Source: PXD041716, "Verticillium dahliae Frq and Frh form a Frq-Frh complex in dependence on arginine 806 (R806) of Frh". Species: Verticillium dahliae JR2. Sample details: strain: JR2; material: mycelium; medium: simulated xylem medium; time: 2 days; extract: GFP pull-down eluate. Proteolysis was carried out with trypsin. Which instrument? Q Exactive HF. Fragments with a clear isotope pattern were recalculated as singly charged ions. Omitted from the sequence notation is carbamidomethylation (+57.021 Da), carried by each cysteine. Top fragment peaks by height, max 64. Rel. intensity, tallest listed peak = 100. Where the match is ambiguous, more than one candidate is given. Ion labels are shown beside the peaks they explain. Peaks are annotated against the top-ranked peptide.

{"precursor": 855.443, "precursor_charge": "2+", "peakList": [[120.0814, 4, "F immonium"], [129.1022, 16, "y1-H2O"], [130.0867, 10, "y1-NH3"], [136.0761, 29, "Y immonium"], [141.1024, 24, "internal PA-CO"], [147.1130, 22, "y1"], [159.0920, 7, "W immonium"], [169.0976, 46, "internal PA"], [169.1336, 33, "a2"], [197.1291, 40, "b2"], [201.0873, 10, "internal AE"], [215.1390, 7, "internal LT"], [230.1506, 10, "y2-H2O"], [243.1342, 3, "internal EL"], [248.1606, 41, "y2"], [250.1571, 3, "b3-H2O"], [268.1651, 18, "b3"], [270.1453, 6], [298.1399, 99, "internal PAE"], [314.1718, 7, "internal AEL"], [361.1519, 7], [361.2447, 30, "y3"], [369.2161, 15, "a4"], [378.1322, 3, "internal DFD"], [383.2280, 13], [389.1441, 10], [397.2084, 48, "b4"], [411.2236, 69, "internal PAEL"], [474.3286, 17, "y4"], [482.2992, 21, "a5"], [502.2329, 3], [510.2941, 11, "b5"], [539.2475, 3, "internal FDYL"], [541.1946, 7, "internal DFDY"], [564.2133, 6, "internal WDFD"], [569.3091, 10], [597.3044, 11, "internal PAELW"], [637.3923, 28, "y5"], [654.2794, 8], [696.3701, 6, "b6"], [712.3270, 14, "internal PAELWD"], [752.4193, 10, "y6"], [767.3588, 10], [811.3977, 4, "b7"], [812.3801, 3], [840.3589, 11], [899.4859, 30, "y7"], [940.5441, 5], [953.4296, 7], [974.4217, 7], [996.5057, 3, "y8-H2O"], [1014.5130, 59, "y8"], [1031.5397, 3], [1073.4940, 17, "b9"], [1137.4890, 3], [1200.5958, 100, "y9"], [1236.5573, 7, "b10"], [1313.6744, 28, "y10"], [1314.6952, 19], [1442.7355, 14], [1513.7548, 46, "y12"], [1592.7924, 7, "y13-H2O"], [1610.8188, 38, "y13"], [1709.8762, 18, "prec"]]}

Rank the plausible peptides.
- VPAELWDFDYLLTK - 0.99